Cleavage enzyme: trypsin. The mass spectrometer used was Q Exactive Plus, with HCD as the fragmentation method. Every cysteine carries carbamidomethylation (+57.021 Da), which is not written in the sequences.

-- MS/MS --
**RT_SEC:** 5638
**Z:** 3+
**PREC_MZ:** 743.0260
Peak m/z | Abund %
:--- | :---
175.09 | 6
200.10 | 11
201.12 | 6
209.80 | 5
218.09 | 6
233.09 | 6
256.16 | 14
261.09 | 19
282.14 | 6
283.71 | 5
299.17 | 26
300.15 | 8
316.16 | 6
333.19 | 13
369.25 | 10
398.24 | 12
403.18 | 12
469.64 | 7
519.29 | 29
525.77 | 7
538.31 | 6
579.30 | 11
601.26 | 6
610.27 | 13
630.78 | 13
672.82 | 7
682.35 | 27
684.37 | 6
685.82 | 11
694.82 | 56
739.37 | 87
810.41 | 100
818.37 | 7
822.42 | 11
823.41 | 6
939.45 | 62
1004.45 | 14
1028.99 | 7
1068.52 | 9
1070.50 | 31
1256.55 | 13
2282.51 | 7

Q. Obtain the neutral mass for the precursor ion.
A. 2226.056 Da, obtained as 3 × (m/z − 1.00728).

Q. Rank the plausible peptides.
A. QAVVSAQSSLDAMEAGYSVGTR (99%)

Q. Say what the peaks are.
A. b2 at 200.10, internal-SL at 201.12, internal-ME at 261.09, b3 at 299.17, y3 at 333.19, b4 at 398.24, internal-SSLD at 403.18, y5 at 519.29, b6-18 at 538.31, y6 at 682.35, b7 at 684.37, y7 at 739.37, y8 at 810.41, y9 at 939.45, y10 at 1070.50, y12 at 1256.55

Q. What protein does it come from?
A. Outer membrane protein TolC (tolC, P02930, Escherichia coli), residues 368 to 389.